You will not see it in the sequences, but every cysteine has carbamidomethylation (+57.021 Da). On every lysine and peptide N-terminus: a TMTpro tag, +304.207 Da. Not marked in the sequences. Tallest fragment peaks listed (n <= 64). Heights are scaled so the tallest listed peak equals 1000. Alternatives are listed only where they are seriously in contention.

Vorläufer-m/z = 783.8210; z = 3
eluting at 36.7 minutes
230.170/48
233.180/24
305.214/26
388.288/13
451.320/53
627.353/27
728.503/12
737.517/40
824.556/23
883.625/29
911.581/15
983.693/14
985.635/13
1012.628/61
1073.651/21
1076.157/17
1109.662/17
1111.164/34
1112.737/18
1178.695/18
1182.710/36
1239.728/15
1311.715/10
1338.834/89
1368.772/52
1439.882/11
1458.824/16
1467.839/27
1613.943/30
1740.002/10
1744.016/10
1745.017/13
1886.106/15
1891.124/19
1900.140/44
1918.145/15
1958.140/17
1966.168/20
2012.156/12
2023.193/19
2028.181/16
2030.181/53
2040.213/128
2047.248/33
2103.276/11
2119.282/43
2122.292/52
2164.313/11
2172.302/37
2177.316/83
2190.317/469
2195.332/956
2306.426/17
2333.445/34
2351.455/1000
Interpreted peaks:
- y1, 451.320
- y2, 883.625
- b1, 737.517
- b2, 824.556
- b3, 911.581
- b4, 1012.628
- whole tag, 305.214
Putative IDs:
1) KSSTPEEVKK, probability 0.90
PTMs: only the fixed ones; Precursor mass error: -0.4 ppm; Cleavages seen: 6 of 9; Residues whose order the peaks leave open: P5-V8

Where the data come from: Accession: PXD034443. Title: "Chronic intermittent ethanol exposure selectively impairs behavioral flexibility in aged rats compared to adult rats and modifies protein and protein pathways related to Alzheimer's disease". Material from Rattus norvegicus was analysed. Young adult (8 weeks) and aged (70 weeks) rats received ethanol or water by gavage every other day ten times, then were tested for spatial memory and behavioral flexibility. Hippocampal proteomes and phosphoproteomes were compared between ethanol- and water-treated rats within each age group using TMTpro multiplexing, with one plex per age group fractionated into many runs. Proteins were proteolysed with trypsin. For these measurements the instrument was Q Exactive HF.